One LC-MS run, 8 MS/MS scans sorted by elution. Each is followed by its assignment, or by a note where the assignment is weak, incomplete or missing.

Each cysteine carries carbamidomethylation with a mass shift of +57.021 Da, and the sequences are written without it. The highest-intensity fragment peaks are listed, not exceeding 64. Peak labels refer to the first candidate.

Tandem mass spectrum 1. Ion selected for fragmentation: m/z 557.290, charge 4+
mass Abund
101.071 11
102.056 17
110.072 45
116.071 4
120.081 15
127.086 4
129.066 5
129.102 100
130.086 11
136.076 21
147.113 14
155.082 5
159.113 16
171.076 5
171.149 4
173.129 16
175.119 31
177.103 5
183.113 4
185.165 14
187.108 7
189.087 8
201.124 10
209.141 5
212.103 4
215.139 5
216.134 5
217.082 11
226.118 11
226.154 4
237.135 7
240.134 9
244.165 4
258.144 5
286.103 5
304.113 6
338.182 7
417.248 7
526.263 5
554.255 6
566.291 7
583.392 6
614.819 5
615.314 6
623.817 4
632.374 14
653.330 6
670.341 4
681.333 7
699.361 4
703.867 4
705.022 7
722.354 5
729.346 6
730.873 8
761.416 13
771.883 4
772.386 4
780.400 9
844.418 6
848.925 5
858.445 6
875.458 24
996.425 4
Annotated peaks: 175.12 (y1 +R), 417.25 (y3 +LE), 632.37 (y5 +SK), 761.42 (y6 +E), 875.46 (y7 +N), 623.82 (y10^2 +ENK), 681.33 (y11^2 +D), 730.87 (y12^2 +V), 780.40 (y13^2 +V), 848.93 (y14^2 +H), 566.29 (y14^3), 705.02 (y18^3), 201.12 (b2 +LS), 614.82 (y10-H2O^2), 615.31 (y10-NH3^2), 722.35 (y12-NH3^2), 771.88 (y13-NH3^2), 183.11 (b2-H2O), 173.13 (a2), 286.10 (int SES-H2O), 304.11 (int SES), 338.18 (int SLH), 102.06 (imm. E), 110.07 (imm. H), 772.39 (y13-NH3^2 isotope)
Candidate: LSESLHVVDENKNESKLER
Assignment confidence: 99%
Explained intensity: 42%
Protein: Biorientation of chromosomes in cell division protein 1-like 1 (BOD1L1, Q8NFC6)
Taxon: Homo sapiens

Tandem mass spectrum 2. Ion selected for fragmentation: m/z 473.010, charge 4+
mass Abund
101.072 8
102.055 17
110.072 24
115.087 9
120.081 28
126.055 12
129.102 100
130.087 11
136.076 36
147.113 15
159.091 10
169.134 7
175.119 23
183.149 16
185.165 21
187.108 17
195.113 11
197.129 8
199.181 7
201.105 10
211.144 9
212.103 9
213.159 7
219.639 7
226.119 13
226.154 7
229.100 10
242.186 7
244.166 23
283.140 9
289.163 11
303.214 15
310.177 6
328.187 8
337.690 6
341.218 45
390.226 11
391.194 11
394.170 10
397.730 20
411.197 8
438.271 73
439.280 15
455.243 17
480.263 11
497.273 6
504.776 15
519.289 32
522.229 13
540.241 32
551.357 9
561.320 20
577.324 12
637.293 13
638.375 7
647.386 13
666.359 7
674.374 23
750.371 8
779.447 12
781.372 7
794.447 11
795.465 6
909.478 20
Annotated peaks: 147.11 (y1 +K), 303.21 (y2 +R), 519.29 (y4 +TD), 647.39 (y5 +K), 794.45 (y6 +F), 397.73 (y6^2), 909.48 (y7 +D), 455.24 (y7^2), 504.78 (y8^2 +V), 561.32 (y9^2 +L), 129.10 (y1-H2O), 130.09 (y1-NH3), 411.20 (b4-H2O), 540.24 (b5-H2O), 637.29 (b6-H2O), 750.37 (b7-H2O), 102.06 (a1), 328.19 (int LVD), 120.08 (imm. F)
Candidate: EGNKEPILVDFKTDRK
Assignment confidence: 99%
Explained intensity: 39%
Protein: Protein SON (SON, P18583)
Taxon: Homo sapiens

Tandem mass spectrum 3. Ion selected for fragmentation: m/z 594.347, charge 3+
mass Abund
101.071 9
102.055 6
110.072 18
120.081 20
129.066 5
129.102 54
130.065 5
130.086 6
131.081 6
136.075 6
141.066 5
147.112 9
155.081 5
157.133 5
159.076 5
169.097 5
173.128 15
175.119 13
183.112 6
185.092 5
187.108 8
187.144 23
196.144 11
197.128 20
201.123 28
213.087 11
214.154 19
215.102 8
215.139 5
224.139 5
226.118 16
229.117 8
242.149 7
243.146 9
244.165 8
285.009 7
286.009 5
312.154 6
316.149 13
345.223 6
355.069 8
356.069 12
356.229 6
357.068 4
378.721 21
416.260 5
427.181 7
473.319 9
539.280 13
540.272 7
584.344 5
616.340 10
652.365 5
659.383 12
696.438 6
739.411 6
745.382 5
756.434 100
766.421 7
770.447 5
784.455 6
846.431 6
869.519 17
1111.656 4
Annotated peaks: 175.12 (y1 +R), 345.22 (y3 +LG), 473.32 (y4 +K), 659.38 (y6 +GE), 756.43 (y7 +P), 378.72 (y7^2), 869.52 (y8 +L), 1111.66 (y10 +NK), 770.45 (y14^2), 242.15 (b2 +QL), 739.41 (y7-NH3), 224.14 (b2-H2O), 312.15 (b3-NH3), 539.28 (b5-H2O), 652.37 (b6-H2O), 101.07 (a1), 214.15 (a2), 316.15 (int SLD), 356.23 (int INK), 102.06 (imm. E)
Candidate: QLSLDINKLPGEKLGR
Assignment confidence: 99%
Explained intensity: 39%

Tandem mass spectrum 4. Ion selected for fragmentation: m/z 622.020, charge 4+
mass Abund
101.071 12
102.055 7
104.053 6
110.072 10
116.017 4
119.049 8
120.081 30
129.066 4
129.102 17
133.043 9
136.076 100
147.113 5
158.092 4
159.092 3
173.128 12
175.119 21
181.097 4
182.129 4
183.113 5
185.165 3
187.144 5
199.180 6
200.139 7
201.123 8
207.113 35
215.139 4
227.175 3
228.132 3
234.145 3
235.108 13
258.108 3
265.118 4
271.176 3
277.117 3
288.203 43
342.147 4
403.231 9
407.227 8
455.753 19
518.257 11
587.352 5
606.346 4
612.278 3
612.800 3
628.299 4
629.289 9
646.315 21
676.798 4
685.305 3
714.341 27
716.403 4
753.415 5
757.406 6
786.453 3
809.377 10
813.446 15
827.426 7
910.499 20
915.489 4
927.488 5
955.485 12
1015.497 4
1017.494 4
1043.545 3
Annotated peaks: 175.12 (y1 +R), 288.20 (y2 +L), 403.23 (y3 +D), 518.26 (y4 +D), 646.32 (y5 +Q), 809.38 (y6 +Y), 235.11 (b2 +SF), 612.28 (b10^2), 676.80 (b11^2 +E), 158.09 (y1-NH3), 271.18 (y2-NH3), 628.30 (y5-H2O), 629.29 (y5-NH3), 207.11 (a2), 258.11 (int QE), 277.12 (int FE), 101.07 (imm. Q), 102.06 (imm. E), 110.07 (imm. H), 120.08 (imm. F), 133.04 (imm. C(cam)), 136.08 (imm. Y)
Candidate: SFFEKFHGDQECYYQDDLR picked at isotope +1
Assignment confidence: 90%
Explained intensity: 56%
Protein: Transcription initiation factor TFIID subunit 5 (TAF5, Q15542)
Taxon: Homo sapiens

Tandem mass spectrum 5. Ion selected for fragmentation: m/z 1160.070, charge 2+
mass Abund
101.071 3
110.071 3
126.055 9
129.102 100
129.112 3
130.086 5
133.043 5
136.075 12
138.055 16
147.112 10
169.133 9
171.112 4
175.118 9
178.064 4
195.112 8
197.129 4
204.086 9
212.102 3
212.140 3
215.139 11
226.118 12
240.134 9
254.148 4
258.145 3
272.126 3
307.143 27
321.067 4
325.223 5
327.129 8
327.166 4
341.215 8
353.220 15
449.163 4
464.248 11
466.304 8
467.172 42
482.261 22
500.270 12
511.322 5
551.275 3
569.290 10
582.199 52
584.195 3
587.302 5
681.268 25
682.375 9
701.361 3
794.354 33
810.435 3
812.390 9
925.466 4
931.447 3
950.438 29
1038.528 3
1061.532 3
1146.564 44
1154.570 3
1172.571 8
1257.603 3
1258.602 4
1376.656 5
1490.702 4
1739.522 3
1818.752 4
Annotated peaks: 147.11 (y1 +K), 307.14 (y2 +C), 467.17 (y3 +C), 582.20 (y4 +D), 681.27 (y5 +V), 794.35 (y6 +L), 950.44 (y8 +GV), 1146.56 (y10 +PV), 1490.70 (y13 +DTQ), 500.27 (b4), 587.30 (b5 +S), 1172.57 (b10), 129.10 (y1-H2O), 130.09 (y1-NH3), 449.16 (y3-H2O), 1257.60 (y11-NH3), 353.22 (b3-H2O), 482.26 (b4-H2O), 569.29 (b5-H2O), 682.38 (b6-H2O), 810.44 (b7-H2O), 925.47 (b8-H2O), 1154.57 (b10-H2O), 215.14 (a2), 169.13 (int PV-CO), 197.13 (int PV), 226.12 (int QP), 240.13 (int KE-H2O), 254.15 (int PVG), 258.15 (int KE), 321.07 (int CC), 327.17 (int TQP), 466.30 (int PVGVL), 101.07 (imm. Q), 133.04 (imm. C(cam)), 1258.60 (y11-NH3 isotope)
Candidate: ELKESLQDTQPVGVLVDCCK picked at isotope +1
Assignment confidence: 90%
Explained intensity: 77%
Protein: RNA cytidine acetyltransferase (NAT10, Q9H0A0)
Taxon: Homo sapiens

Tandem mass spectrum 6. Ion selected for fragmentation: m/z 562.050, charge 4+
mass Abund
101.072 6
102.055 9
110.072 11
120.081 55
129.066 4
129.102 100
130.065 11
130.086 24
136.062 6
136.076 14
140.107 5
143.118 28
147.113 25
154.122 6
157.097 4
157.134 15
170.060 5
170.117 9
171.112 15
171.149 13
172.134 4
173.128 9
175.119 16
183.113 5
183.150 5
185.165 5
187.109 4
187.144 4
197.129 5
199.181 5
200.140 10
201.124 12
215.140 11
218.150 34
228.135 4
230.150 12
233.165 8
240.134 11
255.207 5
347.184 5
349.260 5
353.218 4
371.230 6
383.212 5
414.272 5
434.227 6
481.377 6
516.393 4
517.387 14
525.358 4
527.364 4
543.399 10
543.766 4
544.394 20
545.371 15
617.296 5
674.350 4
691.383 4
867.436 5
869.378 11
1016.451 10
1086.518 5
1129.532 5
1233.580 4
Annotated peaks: 147.11 (y1 +K), 218.15 (y2 +A), 434.23 (y4 +TD), 1086.52 (y9), 543.77 (y9^2), 1233.58 (y10 +F), 617.30 (y10^2), 171.11 (b2 +VA), 129.10 (y1-H2O), 130.09 (y1-NH3), 200.14 (y2-H2O), 201.12 (y2-NH3), 143.12 (a2), 353.22 (int KIE-H2O), 371.23 (int KIE), 414.27 (int ATKI), 102.06 (imm. E), 120.08 (imm. F)
Candidate: VATKIEKELFSFFRDTDAK
Assignment confidence: 90%
Explained intensity: 50%
Protein: PHD finger protein 3 (PHF3, Q92576)
Taxon: Homo sapiens

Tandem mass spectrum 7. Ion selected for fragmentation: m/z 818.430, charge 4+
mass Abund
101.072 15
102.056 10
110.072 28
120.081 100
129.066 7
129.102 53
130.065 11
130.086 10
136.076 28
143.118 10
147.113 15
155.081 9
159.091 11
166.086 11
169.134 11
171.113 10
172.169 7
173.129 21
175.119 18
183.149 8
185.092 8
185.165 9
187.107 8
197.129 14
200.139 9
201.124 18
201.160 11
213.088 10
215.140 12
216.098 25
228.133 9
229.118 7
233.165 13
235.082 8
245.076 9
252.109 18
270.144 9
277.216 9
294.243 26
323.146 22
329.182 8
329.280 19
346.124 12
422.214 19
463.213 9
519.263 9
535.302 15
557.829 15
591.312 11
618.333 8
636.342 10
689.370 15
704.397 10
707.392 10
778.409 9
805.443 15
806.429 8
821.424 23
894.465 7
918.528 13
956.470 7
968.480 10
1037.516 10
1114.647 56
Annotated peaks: 147.11 (y1 +K), 463.21 (y4 +DNS), 591.31 (y5 +K), 704.40 (y6 +L), 805.44 (y7 +T), 918.53 (y8 +L), 1114.65 (y10 +PV), 557.83 (y10^2), 894.47 (y16^2), 252.11 (b2 +NH), 323.15 (b3 +A), 422.21 (b4 +V), 535.30 (b5 +L), 636.34 (b6 +T), 707.39 (b7 +A), 821.42 (b8 +N), 968.48 (b9 +F), 129.10 (y1-H2O), 130.09 (y1-NH3), 166.09 (y3-NH3^2), 778.41 (y14-NH3^2), 235.08 (b2-NH3), 618.33 (b6-H2O), 689.37 (b7-H2O), 1037.52 (b10-H2O), 519.26 (b10-H2O^2), 143.12 (int AV-CO), 169.13 (int PV-CO), 171.11 (int AV), 173.13 (int VT-CO), 187.11 (int SV), 197.13 (int PV), 200.14 (int NL-CO), 201.12 (int VT), 215.14 (int LT), 216.10 (int TN), 228.13 (int NL), 245.08 (int DE), 329.18 (int TNL), 346.12 (int TDE), 101.07 (imm. Q), 102.06 (imm. E), 110.07 (imm. H), 120.08 (imm. F)
Candidate: NHAVLTANFSVTNLSQTDEIPVLTLKDNSK picked at isotope +1
Assignment confidence: 70%
Lower-ranked matches: NHAVLTANFSVTN[Deamidated]LSQTDEIPVLTLKDNSK (20%)
Protein: Nibrin (NBN, O60934)
Taxon: Homo sapiens

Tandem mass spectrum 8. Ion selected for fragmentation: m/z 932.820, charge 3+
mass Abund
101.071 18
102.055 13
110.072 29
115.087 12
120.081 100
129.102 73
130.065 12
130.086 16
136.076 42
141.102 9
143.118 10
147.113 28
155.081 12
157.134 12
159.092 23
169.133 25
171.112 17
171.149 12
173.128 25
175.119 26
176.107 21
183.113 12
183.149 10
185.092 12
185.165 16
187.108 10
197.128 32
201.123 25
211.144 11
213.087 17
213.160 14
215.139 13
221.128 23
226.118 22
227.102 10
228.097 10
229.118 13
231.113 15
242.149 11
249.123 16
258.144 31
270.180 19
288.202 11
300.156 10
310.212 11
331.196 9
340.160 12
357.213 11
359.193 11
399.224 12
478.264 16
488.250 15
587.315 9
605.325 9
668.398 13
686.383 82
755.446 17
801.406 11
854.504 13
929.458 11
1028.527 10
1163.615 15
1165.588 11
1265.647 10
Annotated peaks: 147.11 (y1 +K), 686.38 (y6), 801.41 (y7 +D), 929.46 (y8 +Q), 1028.53 (y9 +V), 1165.59 (y10 +H), 249.12 (b2 +FT), 605.33 (b6), 129.10 (y1-H2O), 130.09 (y1-NH3), 1265.65 (y24-H2O^2), 231.11 (b2-H2O), 488.25 (b5-H2O), 587.32 (b6-H2O), 221.13 (a2), 258.14 (int SGL), 270.18 (int GLV), 300.16 (int ALD), 340.16 (int PQN), 357.21 (int SGLV), 359.19 (int TSGL), 399.22 (int VALD), 101.07 (imm. Q), 102.06 (imm. E), 110.07 (imm. H), 120.08 (imm. F)
Candidate: FTSGLVVALDVDATLEHVQDPQNTVK
Assignment confidence: 90%
Explained intensity: 50%
Protein: Integrator complex subunit 4 (INTS4, Q96HW7)
Taxon: Homo sapiens

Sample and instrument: Source species: Homo sapiens. The sample: material: peripheral blood mononuclear cells; treatment: inflammatory stimulation; extract: nuclear proteins; method: Q Exactive LC-MS/MS. Digestion protease: trypsin. Ions fragmented via HCD.